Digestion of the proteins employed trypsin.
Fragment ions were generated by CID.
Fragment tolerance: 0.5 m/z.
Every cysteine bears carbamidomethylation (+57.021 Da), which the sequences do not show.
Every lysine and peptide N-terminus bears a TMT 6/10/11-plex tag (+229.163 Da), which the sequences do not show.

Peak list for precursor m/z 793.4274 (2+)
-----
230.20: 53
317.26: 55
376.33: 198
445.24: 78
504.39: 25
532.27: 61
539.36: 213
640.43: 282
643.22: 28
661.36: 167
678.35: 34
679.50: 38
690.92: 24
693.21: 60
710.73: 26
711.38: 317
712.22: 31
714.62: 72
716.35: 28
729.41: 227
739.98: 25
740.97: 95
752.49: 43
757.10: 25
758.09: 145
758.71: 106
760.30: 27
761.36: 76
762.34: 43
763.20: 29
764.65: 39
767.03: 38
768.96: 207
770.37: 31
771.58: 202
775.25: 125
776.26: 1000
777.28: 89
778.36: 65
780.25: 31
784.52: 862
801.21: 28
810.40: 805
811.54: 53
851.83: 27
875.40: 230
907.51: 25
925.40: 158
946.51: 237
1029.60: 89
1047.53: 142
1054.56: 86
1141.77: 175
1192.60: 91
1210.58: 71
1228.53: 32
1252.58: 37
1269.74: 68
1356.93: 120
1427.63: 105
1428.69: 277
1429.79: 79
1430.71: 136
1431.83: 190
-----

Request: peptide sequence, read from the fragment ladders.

A precursor at m/z 793.4274 with charge 2+ means a neutral mass of 1584.840 Da.

y ions in order from the C-terminus, measured from water plus a proton (19.018):
y1 376.33: +357.31 = K(+229.16)
y2 539.36: +163.03 = Y
y3 640.43: +101.07 = T
y4 711.38: +70.95 = A
y5 810.40: +99.02 = V
y6 925.40: +115.00 = D
y7 1054.56: +129.16 = E
y8 1141.77: +87.21 = S
y9 1269.74: +127.97 = Q
Whole peptide (MH+) minus the last y ion: 316.11 = S with the terminal +229.16

Beginning at a proton (1.007), read the b ions from the N-terminus:
b1 317.26: +316.25 = S with the terminal +229.16
b2 445.24: +127.98 = Q
b3 532.27: +87.03 = S
b4 661.36: +129.09 = E
b5 776.26: +114.90 = D
b6 875.40: +99.14 = V
b7 946.51: +71.11 = A
b8 1047.53: +101.02 = T
b9 1210.58: +163.05 = Y
Between the last b ion and the whole peptide (MH+ - H2O): 357.26 = K(+229.16)

The peptide SQSEDVATYK is the match, with a theoretical mass of 1584.840 Da.

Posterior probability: 0.99
Assigned peaks: 317.26 (b1) | 376.33 (y1) | 445.24 (b2) | 504.39 (a3) | 532.27 (b3) | 539.36 (y2) | 640.43 (y3) | 643.22 (b4-H2O) | 661.36 (b4) | 711.38 (y4) | 712.22 (y4 isotope) | 776.26 (b5) | 777.28 (b5 isotope) | 784.52 (precursor-H2O++) | 810.40 (y5) | 811.54 (y5 isotope) | 875.40 (b6) | 907.51 (y6-H2O) | 925.40 (y6) | 946.51 (b7) | 1029.60 (b8-H2O) | 1047.53 (b8) | 1054.56 (y7) | 1141.77 (y8) | 1192.60 (b9-H2O) | 1210.58 (b9) | 1252.58 (y9-NH3) | 1269.74 (y9)